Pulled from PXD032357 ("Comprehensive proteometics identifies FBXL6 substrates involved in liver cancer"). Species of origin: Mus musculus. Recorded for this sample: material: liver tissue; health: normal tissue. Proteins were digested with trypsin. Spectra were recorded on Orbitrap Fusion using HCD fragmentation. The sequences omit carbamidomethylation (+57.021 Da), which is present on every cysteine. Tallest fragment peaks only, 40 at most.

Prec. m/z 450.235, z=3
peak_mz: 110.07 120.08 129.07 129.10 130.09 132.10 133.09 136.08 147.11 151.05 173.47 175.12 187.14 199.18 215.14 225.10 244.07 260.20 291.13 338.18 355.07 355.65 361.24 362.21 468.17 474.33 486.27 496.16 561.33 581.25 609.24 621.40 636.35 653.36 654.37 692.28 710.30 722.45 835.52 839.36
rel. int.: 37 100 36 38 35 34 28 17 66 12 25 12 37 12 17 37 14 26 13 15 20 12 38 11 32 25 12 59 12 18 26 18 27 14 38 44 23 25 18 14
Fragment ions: immonium H (110.07), immonium F (120.08), y1-H2O (129.10), y1-NH3 (130.09), y1 (147.11), IT-CO internal (187.14), IT internal (215.14), SH internal (225.10), y2 (260.20), SHI internal (338.18), b6-H2O++ (355.65), y3 (361.24), ITF internal (362.21), y4 (474.33), b4-H2O (496.16), b5-H2O (609.24), y5 (621.40), b6-H2O (710.30), y6 (722.45), y7 (835.52)
Shortlist: {"ECSHITFLTIK": "high, 99%"}
Mods: only the fixed ones
Molecular formula: C60H97N15O18S
Backbone bonds with an ion: 7 of 10
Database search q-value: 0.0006
Source protein: Lysosomal protective protein (Ctsa, P16675)
Neutral mass: 1347.683 Da
Residues the ladder does not order: E1-H4